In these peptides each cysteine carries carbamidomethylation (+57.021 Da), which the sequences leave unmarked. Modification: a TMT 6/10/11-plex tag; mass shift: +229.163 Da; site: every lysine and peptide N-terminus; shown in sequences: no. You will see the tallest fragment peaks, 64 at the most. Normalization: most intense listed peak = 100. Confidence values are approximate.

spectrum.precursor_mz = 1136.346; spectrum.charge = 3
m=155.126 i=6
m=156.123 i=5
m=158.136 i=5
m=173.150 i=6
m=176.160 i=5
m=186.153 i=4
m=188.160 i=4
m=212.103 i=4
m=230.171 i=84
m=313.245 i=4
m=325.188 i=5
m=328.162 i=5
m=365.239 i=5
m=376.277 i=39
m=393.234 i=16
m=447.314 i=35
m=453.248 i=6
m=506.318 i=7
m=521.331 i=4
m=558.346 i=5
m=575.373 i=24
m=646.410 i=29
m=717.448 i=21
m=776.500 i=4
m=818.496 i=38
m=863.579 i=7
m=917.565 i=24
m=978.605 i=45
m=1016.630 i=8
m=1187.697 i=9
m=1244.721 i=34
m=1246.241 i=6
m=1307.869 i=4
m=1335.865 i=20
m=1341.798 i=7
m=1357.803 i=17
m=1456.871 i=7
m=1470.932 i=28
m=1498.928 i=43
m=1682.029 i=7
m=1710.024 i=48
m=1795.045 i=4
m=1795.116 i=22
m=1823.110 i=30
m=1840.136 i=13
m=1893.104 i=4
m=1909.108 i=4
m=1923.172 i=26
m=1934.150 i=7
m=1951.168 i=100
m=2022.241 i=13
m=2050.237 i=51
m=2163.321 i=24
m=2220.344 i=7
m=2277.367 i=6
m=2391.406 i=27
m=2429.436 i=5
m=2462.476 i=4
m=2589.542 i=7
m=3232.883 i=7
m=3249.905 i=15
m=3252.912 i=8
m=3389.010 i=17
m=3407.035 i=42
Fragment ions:
y1+	376.28
y2+	447.31
y3+	575.37
y4+	646.41
y5+	717.45
y6+	818.50
y7+	917.57
y8+	1016.63
y10+	1187.70
y11+	1244.72
y12+	1357.80
y13+	1456.87
y17+	1909.11
y19+	2429.44
b1+	393.23
b2+	506.32
b3+	863.58
b4+	978.61
b5+	1335.87
b6+	1498.93
b8+	1710.02
b9+	1823.11
b10+	1951.17
b11+	2050.24
b12+	2163.32
b13+	2220.34
b14+	2277.37
b15+	2391.41
b17+	2589.54
y3-NH3+	558.35
y16-NH3+	1795.05
b10-NH3+	1934.15
a1+	365.24
a5+	1307.87
a6+	1470.93
a8+	1682.03
a9+	1795.12
a10+	1923.17
a11+	2022.24
precursor+	3407.04
int PN	212.10
int PNL	325.19
int GGNV	328.16
int PNLQ	453.25
int KY	521.33
cleaved tag	230.17
Putative peptide: YIKDKYPNLQVIGGNVVTAAQAK (0.99)
Calculated mass: 3406.0159 Da
Intensity explained: 89%
Taxon: Homo sapiens
Neutral mass: 3406.016 Da

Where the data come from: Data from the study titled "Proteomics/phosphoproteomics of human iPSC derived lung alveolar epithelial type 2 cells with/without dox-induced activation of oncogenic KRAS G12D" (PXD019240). The analysed material came from Homo sapiens. Experimental condition: strain: iPSC line with NKX2-1 GFP and SFTPC tdTomato reporters; material: iPSC-derived alveolar epithelial type 2 cells; genotype: doxycycline-inducible KRAS G12D in AAVS1; extract: whole proteome; tmt mix: doxycycline vs vehicle. Cleavage enzyme: trypsin. Instrument used: Q Exactive HF-X. Peaks come from MaxQuant's processed lists, in which most multiply charged fragments are given as 1+.